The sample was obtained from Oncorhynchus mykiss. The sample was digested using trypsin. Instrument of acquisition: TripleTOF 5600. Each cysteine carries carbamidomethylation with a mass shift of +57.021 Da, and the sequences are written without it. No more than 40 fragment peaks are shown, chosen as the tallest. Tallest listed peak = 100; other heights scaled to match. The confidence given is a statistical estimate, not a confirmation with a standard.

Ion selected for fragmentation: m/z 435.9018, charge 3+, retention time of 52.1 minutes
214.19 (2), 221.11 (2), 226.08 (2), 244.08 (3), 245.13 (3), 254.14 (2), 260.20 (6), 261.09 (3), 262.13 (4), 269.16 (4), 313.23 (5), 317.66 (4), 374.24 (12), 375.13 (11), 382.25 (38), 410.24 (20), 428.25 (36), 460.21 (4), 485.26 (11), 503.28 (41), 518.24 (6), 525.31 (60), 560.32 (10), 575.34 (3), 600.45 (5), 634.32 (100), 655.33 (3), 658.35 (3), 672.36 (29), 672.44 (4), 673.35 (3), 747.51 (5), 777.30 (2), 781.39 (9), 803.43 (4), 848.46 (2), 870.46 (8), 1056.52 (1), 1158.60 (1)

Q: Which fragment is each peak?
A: 214.19 = a(2); 260.20 = y(2); 261.09 = int ME; 317.66 = y(5)^2; 374.24 = y(3); 375.13 = int MEN; 410.24 = b(4)-H2O; 428.25 = b(4); 503.28 = y(4); 525.31 = b(5); 634.32 = y(5); 655.33 = b(6)-NH3; 672.36 = b(6); 781.39 = y(6)

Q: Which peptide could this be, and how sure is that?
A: KIADPFMENLK, 0.99